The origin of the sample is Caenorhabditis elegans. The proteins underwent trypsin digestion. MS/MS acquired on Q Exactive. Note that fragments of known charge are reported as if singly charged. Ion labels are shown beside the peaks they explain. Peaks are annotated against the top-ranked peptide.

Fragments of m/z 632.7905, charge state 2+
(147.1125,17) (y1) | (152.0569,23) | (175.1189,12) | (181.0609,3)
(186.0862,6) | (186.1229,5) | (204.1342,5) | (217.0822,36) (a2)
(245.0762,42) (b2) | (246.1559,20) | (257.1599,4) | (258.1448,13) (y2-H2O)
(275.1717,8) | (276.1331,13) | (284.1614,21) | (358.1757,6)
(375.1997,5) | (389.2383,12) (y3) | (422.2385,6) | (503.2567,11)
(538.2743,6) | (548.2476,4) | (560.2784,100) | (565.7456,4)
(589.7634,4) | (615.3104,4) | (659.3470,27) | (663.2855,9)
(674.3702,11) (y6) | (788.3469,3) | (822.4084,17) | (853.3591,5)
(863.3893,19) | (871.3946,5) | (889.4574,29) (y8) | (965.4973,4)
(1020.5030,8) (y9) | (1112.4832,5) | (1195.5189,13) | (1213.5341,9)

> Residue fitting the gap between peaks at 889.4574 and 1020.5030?
gap=131.0456; residue=methionine (M); residue mass=131.0405

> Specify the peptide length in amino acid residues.
Residue count: 11.

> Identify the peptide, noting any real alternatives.
DEMSQDAVIEK
Probability correct: 0.99